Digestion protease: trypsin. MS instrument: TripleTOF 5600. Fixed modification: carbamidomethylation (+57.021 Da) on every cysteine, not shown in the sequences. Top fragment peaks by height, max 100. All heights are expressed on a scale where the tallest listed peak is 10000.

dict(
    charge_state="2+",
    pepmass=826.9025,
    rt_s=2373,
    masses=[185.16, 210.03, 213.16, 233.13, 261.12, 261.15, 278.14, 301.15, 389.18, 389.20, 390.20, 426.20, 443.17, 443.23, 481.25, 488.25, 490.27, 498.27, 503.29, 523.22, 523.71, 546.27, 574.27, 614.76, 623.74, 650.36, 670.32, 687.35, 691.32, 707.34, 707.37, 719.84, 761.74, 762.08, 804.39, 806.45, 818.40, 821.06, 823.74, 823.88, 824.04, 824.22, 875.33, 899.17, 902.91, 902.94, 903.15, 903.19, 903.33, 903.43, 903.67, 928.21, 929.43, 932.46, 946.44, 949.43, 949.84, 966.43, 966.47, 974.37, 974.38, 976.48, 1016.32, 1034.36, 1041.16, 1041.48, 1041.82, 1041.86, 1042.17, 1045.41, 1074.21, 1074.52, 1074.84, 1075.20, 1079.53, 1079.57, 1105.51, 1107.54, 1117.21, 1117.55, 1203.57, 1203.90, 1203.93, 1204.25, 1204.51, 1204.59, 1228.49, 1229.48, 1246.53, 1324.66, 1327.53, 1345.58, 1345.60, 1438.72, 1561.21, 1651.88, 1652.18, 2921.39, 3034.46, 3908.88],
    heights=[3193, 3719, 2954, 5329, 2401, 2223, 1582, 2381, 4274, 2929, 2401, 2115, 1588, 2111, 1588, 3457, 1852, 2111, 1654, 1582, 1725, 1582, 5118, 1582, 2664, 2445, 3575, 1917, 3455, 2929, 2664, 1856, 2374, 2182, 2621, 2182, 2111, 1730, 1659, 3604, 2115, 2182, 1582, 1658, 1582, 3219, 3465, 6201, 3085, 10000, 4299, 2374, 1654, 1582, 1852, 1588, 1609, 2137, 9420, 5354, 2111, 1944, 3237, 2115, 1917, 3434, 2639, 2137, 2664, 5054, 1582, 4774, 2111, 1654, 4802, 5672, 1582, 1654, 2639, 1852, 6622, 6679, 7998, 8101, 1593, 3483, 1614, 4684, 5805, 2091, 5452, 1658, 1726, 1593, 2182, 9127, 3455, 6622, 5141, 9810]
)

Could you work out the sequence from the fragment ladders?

The precursor ion at m/z 826.9025 carries charge 2+, so its neutral mass is 1651.790 Da.

From a start of water plus a proton (19.018), the y ions read from the C-terminal end:
y? 261.15: +242.13 = perhaps E + L/I, or K + N (order unknown)
y? 390.20: +129.05 = E
y? 503.29: +113.09 = L/I
y? 650.36: +147.07 = F
y? 707.37: +57.01 = G
y? 806.45: +99.08 = V
y? 966.47: +160.02 = C(+57.02)
y? 1079.57: +113.10 = L/I
y? 1324.66: +245.09 = perhaps M + N (order unknown)
Last y ion to whole peptide (MH+): 328.14 = a gap of unknown composition

b ions read from the N-terminal end; the starting point is a proton (1.007):
b? 443.23: +442.22 = a gap of unknown composition
b? 574.27: +131.04 = M
b? 687.35: +113.08 = L/I
b? 946.44: +259.09 = perhaps C(+57.02) + V, or M + Q (order unknown)

From b 443.23, y 1324.66 and the neutral mass: 114.09 = N

Result: [328.14]NMLCVGFLE[242.13], incomplete where a mass is shown. Read L as L or I.

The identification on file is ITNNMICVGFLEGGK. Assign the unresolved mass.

ITN accounts for the 328.14 gap (calc. 328.175).
GGK accounts for the 242.13 gap (calc. 242.138).
Whole peptide: calculated 1651.806 Da, measured 1651.790.

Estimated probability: 0.99
Fragment assignments: 261.15 (y3), 390.20 (y4), 426.20 (b4-NH3), 443.23 (b4), 503.29 (y5), 546.27 (a5), 574.27 (b5), 650.36 (y6), 670.32 (b6-NH3), 687.35 (b6), 707.37 (y7), 719.84 (y13^2), 806.45 (y8), 818.40 (precursor-NH3^2), 929.43 (b8-NH3), 946.44 (b8), 949.43 (y9-NH3), 966.47 (y9), 1079.57 (y10), 1324.66 (y12)